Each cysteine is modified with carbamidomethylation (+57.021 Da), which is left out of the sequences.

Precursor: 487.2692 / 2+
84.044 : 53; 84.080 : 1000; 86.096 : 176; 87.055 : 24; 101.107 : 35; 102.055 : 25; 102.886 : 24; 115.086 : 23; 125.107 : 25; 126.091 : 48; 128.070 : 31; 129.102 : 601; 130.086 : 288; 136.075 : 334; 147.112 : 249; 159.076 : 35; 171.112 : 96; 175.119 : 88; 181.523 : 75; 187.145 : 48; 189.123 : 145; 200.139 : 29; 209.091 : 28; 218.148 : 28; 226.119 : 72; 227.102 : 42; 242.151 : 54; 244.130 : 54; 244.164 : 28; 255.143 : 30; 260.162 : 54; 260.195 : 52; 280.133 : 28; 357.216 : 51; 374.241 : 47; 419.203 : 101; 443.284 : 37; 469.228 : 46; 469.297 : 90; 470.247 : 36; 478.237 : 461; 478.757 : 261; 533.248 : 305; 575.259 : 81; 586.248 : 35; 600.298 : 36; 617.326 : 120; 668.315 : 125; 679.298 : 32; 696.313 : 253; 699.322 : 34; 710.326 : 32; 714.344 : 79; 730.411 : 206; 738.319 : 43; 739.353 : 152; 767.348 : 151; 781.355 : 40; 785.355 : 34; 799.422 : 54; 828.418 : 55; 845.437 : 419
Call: KDLENNLK, probability 0.99
Modifications: none; Error: -0.2 ppm; Bond coverage: 6 of 7; Observed mass: 972.524 Da
Peak labels: 84.044 is imm E-H2O; 84.080 is imm K-NH3; 86.096 is imm L/I; 87.055 is imm N; 101.107 is a1; 102.055 is imm E; 129.102 is y1-H2O; 130.086 is y1-NH3; 147.112 is y1; 226.119 is b2-H2O; 227.102 is b2-NH3; 244.130 is b2; 260.195 is y2; 357.216 is b3; 374.241 is y3; 469.228 is b4-NH3; 478.757 is p-NH3 2+; 600.298 is b5; 617.326 is y5; 714.344 is b6; 730.411 is y6; 828.418 is y7-NH3; 845.437 is y7

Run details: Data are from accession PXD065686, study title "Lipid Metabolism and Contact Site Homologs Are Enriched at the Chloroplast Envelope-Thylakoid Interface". The sample is from Lathyrus oleraceus. Conditions of this sample: material: chloroplast membrane fraction; extract: sucrose gradient membrane fraction, in-gel tryptic digest. Digestion: trypsin. The instrument used was Orbitrap Eclipse.